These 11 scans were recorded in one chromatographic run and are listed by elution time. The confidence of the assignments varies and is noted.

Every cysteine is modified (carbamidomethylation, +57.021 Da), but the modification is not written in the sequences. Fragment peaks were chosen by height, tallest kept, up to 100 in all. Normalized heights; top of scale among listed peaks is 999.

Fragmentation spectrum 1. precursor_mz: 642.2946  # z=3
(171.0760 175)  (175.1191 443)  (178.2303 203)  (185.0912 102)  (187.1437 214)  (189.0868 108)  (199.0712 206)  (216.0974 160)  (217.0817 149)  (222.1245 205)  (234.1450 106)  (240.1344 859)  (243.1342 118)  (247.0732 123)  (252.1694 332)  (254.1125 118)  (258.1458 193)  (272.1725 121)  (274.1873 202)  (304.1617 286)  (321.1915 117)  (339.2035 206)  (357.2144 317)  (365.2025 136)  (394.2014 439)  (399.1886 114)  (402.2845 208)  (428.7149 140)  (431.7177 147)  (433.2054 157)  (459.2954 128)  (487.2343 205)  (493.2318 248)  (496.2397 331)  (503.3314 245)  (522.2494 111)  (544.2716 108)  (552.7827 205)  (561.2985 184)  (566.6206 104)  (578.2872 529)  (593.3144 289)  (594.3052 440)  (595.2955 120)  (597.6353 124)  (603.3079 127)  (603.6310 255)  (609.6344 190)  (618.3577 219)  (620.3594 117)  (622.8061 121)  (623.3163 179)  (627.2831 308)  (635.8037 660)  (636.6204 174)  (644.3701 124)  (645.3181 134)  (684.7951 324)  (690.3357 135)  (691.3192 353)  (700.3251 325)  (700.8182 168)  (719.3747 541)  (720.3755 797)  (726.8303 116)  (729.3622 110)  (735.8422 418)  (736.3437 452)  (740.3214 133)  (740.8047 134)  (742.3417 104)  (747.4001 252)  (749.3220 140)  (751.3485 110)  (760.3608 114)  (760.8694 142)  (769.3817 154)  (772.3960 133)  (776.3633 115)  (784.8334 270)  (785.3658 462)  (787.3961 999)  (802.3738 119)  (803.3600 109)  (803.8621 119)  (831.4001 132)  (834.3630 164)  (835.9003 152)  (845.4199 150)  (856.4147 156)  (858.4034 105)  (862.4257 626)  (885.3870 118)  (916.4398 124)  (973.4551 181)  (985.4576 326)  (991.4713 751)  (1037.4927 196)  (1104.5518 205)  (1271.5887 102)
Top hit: EKVAEN[Deamidated]GLES[Phospho]PEKEER 0.90
Mods: deamidation on N6 and phosphorylation on S10
Calculated monoisotopic mass: 1923.8463 Da
Observed mass: 1923.862 Da
Peak assignments:
175.1191: y1+
240.1344: b2-H2O+
243.1342: internal LE
258.1458: b2+
304.1617: y2+
339.2035: b3-H2O+
357.2144: b3+
394.2014: y6++
428.7149: y7-H3PO4++
433.2054: y3+
493.2318: y8-H3PO4++
544.2716: y4-NH3+
561.2985: y4+
578.2872: y10-H3PO4++
609.6344: precursor-H3PO4+++
627.2831: y10++
635.8037: y11-H3PO4++
636.6204: precursor-NH3+++
684.7951: y11++
690.3357: y5+
700.3251: y12-H3PO4++
735.8422: y13-H3PO4++
736.3437: y13-H3PO4++ 13C
740.8047: y12-NH3++
769.3817: y6-H2O+
784.8334: y13++
785.3658: y14-H3PO4++
787.3961: y6+
834.3630: y14++
856.4147: y7-H3PO4+
985.4576: y8-H3PO4+

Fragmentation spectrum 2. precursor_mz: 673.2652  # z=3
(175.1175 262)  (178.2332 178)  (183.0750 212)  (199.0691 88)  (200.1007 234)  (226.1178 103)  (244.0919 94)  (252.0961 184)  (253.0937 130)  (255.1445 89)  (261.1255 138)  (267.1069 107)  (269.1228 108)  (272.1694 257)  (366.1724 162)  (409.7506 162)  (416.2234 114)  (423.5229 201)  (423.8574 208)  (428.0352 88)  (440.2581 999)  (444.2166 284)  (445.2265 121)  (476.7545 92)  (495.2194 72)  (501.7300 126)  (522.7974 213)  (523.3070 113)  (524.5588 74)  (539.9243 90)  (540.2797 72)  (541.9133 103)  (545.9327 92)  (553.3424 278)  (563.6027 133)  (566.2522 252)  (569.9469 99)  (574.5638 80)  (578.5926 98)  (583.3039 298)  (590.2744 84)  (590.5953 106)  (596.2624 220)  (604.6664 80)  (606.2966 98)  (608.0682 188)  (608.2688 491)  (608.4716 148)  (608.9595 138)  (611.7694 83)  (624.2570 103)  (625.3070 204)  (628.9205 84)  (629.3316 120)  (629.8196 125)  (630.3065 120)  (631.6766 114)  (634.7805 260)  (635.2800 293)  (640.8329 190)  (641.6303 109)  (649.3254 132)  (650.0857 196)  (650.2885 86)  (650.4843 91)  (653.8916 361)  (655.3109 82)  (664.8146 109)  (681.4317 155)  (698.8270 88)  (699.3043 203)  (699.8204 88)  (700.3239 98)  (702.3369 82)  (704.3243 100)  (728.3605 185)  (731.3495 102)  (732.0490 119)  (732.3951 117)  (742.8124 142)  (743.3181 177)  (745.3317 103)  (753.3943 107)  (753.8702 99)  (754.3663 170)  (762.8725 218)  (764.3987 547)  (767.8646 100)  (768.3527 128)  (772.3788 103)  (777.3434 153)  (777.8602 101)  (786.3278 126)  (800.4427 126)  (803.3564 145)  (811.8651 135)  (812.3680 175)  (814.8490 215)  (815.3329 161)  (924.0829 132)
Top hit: AQS[Phospho]GTDS[Phospho]S[Phospho]PEHKIPAPR 0.45 / AQS[Phospho]GT[Phospho]DSS[Phospho]PEHKIPAPR 0.35 / AQSGT[Phospho]DS[Phospho]S[Phospho]PEHKIPAPR 0.10
The site of the modification is ambiguous.
Observed mass: 2016.774 Da
Peak assignments under the best match:
175.1175: y1+
183.0750: b2-NH3+
200.1007: b2+
255.1445: y2-NH3+
269.1228: b3-H3PO4+
272.1694: y2+
409.7506: y7++
440.2581: y4+
522.7974: y9++
553.3424: y5+
606.2966: y10++
681.4317: y6+

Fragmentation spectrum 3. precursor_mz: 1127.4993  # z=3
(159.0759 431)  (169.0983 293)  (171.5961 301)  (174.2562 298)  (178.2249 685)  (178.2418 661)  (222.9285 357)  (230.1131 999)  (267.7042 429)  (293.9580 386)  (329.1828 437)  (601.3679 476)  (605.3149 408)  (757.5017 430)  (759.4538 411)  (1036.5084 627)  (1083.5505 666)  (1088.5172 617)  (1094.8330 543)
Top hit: SAAVLEEHAQEDTAQETHLSS[Phospho]PAES[Phospho]PQKTK via the M+1 peak 0.25 / SAAVLEEHAQEDTAQETHLS[Phospho]SPAES[Phospho]PQKTK via the M+1 peak 0.15 / SAAVLEEHAQEDTAQET[Phospho]HLSSPAES[Phospho]PQKTK via the M+1 peak 0.05 / SAAVLEEHAQEDTAQETHLS[Phospho]S[Phospho]PAESPQKTK via the M+1 peak 0.05
The site of the modification is ambiguous.
Observed mass: 3379.476 Da (M+1 peak)
Peak assignments under the best match:
159.0759: b2+
230.1131: b3+
329.1828: b4+
601.3679: y5+
1036.5084: b10+

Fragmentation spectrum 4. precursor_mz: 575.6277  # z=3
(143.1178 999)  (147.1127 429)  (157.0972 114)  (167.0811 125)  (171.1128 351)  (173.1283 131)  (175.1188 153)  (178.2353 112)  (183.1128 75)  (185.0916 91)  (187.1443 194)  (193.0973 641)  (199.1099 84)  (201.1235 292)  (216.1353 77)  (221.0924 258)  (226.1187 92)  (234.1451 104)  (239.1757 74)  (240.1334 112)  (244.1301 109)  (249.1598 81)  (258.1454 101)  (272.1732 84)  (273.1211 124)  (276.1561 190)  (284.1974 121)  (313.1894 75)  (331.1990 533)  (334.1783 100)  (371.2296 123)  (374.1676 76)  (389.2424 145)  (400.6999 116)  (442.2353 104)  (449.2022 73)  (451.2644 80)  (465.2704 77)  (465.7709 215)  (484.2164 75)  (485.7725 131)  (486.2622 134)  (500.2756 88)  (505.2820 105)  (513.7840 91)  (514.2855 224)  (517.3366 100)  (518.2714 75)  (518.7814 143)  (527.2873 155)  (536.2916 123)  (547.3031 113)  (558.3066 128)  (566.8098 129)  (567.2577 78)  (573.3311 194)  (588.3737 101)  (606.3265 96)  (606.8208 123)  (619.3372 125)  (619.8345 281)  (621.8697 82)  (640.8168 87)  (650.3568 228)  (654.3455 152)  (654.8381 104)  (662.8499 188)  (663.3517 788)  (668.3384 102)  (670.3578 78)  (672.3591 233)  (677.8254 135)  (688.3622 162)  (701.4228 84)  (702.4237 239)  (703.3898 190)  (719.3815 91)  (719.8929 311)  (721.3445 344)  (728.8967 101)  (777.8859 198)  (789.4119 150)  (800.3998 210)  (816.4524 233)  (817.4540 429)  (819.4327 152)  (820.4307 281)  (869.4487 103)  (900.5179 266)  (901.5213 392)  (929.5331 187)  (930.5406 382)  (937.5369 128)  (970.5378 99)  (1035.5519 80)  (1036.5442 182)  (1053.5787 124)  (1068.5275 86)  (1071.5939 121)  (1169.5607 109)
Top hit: GLLSGQTS[Phospho]PTNAKLEK via the M+1 peak 0.65 / GLLSGQT[Phospho]SPTNAKLEK via the M+1 peak 0.15 / GLLS[Phospho]GQTSPTNAKLEK via the M+1 peak 0.10
The site of the modification is ambiguous.
Observed mass: 1723.861 Da (M+1 peak)
Peak assignments under the best match:
143.1178: a2+
147.1127: y1+
171.1128: b2+
258.1454: y2-H2O+
276.1561: y2+
284.1974: b3+
371.2296: b4+
389.2424: y3+
517.3366: y4+
588.3737: y5+
619.3372: b13-H3PO4++
619.8345: b13-H3PO4++ 13C
900.5179: y8+
901.5213: y8+ 13C

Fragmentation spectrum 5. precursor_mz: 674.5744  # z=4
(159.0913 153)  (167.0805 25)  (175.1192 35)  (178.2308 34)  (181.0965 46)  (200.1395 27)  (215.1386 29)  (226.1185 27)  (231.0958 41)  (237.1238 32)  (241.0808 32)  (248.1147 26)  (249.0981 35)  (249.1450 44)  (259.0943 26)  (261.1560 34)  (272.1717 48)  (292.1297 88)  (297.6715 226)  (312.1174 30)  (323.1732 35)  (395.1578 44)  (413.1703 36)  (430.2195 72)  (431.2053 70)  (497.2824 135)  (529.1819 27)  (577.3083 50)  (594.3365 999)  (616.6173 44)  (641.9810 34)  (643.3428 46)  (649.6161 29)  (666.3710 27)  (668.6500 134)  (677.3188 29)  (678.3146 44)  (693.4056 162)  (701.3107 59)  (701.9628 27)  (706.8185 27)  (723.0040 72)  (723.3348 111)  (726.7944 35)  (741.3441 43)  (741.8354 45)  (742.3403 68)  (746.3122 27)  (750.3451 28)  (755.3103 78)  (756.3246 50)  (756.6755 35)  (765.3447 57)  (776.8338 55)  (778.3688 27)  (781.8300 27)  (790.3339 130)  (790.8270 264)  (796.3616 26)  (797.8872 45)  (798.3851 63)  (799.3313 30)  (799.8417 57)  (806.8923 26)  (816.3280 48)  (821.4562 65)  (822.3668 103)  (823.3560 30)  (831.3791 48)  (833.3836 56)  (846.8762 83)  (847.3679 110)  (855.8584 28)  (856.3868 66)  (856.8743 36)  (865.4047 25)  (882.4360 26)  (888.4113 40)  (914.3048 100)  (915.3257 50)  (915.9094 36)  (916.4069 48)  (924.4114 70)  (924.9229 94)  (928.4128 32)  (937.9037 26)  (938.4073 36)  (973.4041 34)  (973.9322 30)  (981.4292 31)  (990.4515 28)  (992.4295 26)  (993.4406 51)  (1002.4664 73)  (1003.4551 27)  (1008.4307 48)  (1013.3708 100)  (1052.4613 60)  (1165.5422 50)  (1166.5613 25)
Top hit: QHS[Phospho]LPSSEHLGTDGALYQVPPQPR via the M+1 peak 0.55 / QHSLPSSEHLGT[Phospho]DGALYQVPPQPR via the M+1 peak 0.25 / QHSLPSS[Phospho]EHLGTDGALYQVPPQPR via the M+1 peak 0.05 / QHSLPS[Phospho]SEHLGTDGALYQVPPQPR via the M+1 peak 0.05
The site of the modification is ambiguous.
Observed mass: 2694.268 Da (M+1 peak)
Peak assignments under the best match:
175.1192: y1+
226.1185: internal PQ
248.1147: b2-H2O+
249.0981: b2-NH3+
249.1450: y4++
272.1717: y2+
292.1297: internal YQ
297.6715: y5++
323.1732: internal PPQ
497.2824: y4+
529.1819: b4-NH3+
577.3083: y5-NH3+
594.3365: y5+
693.4056: y6+
726.7944: b13-NH3++
750.3451: b15-H3PO4++
755.3103: b14-NH3++
790.3339: b15-H2O++
790.8270: b15-NH3++
799.3313: b15++
806.8923: b16-H3PO4++
821.4562: y7+
846.8762: b16-H2O++
847.3679: b16-NH3++
928.4128: b17-H2O++
992.4295: b18-H2O++

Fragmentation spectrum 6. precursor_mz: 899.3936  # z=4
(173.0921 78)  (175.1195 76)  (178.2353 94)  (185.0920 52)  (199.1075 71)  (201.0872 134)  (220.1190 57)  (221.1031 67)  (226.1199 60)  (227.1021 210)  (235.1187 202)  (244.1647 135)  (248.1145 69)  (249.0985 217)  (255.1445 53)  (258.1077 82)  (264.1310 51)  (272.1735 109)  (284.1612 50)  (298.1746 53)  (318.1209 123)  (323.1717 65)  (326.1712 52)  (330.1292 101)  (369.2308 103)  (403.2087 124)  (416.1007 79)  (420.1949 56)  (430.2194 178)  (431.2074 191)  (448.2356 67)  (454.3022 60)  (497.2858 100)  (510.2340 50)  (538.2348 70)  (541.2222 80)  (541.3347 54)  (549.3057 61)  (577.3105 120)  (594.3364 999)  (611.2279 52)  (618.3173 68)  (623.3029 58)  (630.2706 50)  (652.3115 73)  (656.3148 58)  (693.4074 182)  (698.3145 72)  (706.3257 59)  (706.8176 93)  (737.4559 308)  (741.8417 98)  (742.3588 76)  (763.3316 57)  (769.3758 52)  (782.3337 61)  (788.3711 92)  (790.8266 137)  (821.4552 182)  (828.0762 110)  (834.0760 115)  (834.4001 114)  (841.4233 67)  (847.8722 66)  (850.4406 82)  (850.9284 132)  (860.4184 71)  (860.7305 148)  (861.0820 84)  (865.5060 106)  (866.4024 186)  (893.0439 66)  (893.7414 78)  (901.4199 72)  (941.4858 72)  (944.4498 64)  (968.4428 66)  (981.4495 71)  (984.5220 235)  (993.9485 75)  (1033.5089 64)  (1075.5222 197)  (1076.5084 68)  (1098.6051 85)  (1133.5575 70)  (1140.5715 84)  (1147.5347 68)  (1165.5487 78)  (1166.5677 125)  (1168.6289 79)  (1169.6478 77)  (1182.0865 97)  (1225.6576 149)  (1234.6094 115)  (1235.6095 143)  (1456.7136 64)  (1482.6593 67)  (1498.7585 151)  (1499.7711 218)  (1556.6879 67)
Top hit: AEEAASASADGDPS[Phospho]GEEEEPEVTSSDTGAPVSPLPK via the M+1 peak 0.40 / AEEAASAS[Phospho]ADGDPSGEEEEPEVTSSDTGAPVSPLPK via the M+1 peak 0.30 / AEEAAS[Phospho]ASADGDPSGEEEEPEVTSSDTGAPVSPLPK via the M+1 peak 0.10 / AEEAASASADGDPSGEEEEPEVT[Phospho]SSDTGAPVSPLPK via the M+1 peak 0.05
The site of the modification is ambiguous.
Observed mass: 3593.545 Da (M+1 peak)
Peak assignments under the best match:
173.0921: a2+
201.0872: b2+
244.1647: y2+
330.1292: b3+
369.2308: y7++
454.3022: y4+
541.2222: b6-H2O+
541.3347: y5+
630.2706: b7+
737.4559: y7+
865.5060: y9+
1168.6289: y12+

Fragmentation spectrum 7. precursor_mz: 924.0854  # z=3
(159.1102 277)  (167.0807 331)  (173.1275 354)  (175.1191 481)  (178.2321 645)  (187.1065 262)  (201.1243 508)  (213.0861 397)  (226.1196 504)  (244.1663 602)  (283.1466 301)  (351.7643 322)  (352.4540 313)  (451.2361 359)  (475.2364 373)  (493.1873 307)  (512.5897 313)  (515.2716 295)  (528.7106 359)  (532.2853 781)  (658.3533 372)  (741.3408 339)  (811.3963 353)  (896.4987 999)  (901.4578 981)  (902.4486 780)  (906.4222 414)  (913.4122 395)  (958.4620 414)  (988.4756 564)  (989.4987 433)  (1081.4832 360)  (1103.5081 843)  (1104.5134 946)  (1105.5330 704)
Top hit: TVS[Phospho]VEGDAPGSDLSTAVDSPGSQPPYR via the M+1 peak 0.40 / TVSVEGDAPGSDLST[Phospho]AVDSPGSQPPYR via the M+1 peak 0.20 / TVSVEGDAPGSDLS[Phospho]TAVDSPGSQPPYR via the M+1 peak 0.15 / TVSVEGDAPGS[Phospho]DLSTAVDSPGSQPPYR via the M+1 peak 0.10
The site of the modification is ambiguous.
Observed mass: 2769.234 Da (M+1 peak)
Peak assignments under the best match:
173.1275: a2+
175.1191: y1+
201.1243: b2+
226.1196: internal APG
451.2361: y8++
532.2853: y4+
741.3408: b8-H3PO4+
901.4578: y8+
988.4756: y9+
1103.5081: y10+
1104.5134: y10+ 13C

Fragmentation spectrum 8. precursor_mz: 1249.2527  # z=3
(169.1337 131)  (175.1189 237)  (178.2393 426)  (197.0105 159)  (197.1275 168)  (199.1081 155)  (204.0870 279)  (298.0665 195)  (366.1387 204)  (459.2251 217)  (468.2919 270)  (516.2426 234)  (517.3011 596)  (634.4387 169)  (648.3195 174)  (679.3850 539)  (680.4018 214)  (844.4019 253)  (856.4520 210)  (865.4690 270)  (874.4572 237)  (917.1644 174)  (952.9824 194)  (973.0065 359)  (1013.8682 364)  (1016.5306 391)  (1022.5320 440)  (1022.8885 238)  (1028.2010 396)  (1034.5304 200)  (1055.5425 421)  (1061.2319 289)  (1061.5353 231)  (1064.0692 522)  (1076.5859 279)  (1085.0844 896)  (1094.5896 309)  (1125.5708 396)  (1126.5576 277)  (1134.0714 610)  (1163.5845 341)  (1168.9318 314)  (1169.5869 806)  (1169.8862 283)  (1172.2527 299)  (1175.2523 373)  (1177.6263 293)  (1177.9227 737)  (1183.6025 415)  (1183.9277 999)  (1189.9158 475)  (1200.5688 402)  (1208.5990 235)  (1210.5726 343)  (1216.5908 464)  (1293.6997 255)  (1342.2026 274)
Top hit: GMYDGPVFDLTTT[Phospho]PKGGTPAGSTRGS[Phospho]PTRPNPPVR via the M+1 peak 0.15 / GMY[Phospho]DGPVFDLTTTPKGGTPAGSTRGS[Phospho]PTRPNPPVR via the M+1 peak 0.15
The site of the modification is ambiguous.
Observed mass: 3744.736 Da (M+1 peak)
Peak assignments under the best match:
175.1189: y1+
459.2251: internal PVFD
468.2919: y4+
517.3011: y9++
679.3850: y6+
1085.0844: y22-H3PO4++
1125.5708: y22-NH3++
1134.0714: y22++
1200.5688: y10+

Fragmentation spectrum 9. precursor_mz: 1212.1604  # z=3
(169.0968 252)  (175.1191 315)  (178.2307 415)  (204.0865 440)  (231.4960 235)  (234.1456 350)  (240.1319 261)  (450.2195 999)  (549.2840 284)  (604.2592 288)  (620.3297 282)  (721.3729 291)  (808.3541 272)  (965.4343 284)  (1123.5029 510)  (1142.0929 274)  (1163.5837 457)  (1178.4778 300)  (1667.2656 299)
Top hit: LS[Phospho]QTAS[Phospho]EDSDVFGEADAIQNNGTSAEDTAVTDSK via the M+1 peak 0.10 / LSQTAS[Phospho]EDS[Phospho]DVFGEADAIQNNGTSAEDTAVTDSK via the M+1 peak 0.05 / LS[Phospho]QTASEDS[Phospho]DVFGEADAIQNNGTSAEDTAVTDSK via the M+1 peak 0.05 / LS[Phospho]QT[Phospho]ASEDSDVFGEADAIQNN[Deamidated]GTSAEDTAVTDSK 0.05
Observed mass: 3633.459 Da (M+1 peak)
Peak assignments under the best match:
234.1456: y2+
450.2195: y4+
549.2840: y5+
604.2592: y12-NH3++
620.3297: y6+
721.3729: y7+
965.4343: y9+
1123.5029: y11+

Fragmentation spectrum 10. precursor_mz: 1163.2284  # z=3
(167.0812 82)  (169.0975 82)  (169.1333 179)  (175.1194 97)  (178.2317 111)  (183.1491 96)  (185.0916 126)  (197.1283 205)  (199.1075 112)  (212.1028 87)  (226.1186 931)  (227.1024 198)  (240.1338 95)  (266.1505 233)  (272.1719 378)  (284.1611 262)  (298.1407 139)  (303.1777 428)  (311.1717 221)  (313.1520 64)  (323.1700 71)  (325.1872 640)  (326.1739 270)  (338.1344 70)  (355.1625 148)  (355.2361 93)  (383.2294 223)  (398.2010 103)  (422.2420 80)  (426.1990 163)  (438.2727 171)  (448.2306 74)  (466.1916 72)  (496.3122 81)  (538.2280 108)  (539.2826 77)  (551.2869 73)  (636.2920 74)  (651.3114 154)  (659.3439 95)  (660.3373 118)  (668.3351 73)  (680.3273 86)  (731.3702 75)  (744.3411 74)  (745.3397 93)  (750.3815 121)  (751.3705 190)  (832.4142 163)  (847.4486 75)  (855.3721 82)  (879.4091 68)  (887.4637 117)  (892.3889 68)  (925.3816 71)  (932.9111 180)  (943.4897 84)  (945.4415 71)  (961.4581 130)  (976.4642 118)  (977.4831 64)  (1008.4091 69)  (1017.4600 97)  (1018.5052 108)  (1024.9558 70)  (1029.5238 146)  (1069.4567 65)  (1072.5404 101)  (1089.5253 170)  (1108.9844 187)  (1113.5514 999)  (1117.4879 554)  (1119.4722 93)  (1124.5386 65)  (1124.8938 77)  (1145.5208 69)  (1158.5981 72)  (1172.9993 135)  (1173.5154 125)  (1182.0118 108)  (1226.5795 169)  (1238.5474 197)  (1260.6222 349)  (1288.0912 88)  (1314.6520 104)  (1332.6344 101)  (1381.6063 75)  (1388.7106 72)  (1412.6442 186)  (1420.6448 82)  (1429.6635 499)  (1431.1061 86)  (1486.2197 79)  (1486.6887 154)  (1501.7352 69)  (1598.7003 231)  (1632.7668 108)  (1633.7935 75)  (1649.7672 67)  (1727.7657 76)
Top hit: S[Phospho]SSAPNVHINTIEPVNIDEKFPEVELQDQR via the M+2 peak 0.55 / SSS[Phospho]APNVHINTIEPVNIDEKFPEVELQDQR via the M+2 peak 0.20 / SS[Phospho]SAPNVHINTIEPVNIDEKFPEVELQDQR via the M+2 peak 0.10
The site of the modification is ambiguous.
Observed mass: 3486.663 Da (M+2 peak)
Peak assignments under the best match:
175.1194: y1+
303.1777: y2+
659.3439: y5+
750.3815: y12-H2O++
887.4637: y7+
1069.4567: b10-H2O+
1113.5514: y9+
1226.5795: b22-H2O++
1260.6222: y10+
1332.6344: b13-H3PO4+
1388.7106: y11+
1412.6442: b13-H2O+
1632.7668: y13+

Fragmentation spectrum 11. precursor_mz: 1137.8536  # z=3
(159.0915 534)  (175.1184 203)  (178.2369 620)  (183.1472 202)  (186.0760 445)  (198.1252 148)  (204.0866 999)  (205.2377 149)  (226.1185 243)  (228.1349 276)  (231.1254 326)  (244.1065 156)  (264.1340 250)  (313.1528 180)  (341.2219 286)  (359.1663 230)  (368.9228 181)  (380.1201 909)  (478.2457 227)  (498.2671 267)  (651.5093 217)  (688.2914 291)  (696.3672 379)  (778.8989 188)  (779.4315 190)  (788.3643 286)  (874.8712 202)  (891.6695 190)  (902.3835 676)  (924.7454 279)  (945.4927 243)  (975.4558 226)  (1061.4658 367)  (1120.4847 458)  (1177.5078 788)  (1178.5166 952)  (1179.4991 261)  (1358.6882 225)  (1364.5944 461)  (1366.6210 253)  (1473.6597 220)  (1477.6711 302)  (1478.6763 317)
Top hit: RSDAEEVDFAGWLCSTIGLNQPST[Phospho]PTHAASI via the M+1 peak 0.65 / RSDAEEVDFAGWLCSTIGLNQPS[Phospho]TPTHAASI via the M+1 peak 0.20
The site of the modification is ambiguous.
Observed mass: 3410.539 Da (M+1 peak)
Peak assignments under the best match:
159.0915: imm W
313.1528: internal QPS
359.1663: b3+
380.1201: internal T[Phospho]PT
498.2671: y5+
688.2914: b6+
696.3672: y7+
902.3835: b8+
1061.4658: y10+
1120.4847: b10+
1177.5078: b11+
1178.5166: b11+ 13C
1473.6597: y14+

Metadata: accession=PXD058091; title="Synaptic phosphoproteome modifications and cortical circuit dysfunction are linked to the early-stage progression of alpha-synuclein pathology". Organism(s): Mus musculus. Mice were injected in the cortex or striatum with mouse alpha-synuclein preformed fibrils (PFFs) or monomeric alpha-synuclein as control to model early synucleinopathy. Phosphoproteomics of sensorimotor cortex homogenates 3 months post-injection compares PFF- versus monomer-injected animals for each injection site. Cortex homogenized in ammonium bicarbonate with inhibitors, acetone precipitated, reduced/alkylated (iodoethanol), barocycler trypsin digestion, C18 desalting, PolyMAC phosphopeptide enrichment; nanoLC C18 160-min gradient, Orbitrap Fusion Lumos DDA HCD. Sample details: strain: C57; material: sensorimotor cortex homogenate; treatment: alpha-synuclein preformed fibrils; time: 3 months post-injection; extract: phosphopeptide enrichment (PolyMAC). enzyme=trypsin. Fragment spectra were generated by HCD and measured on Orbitrap Fusion Lumos.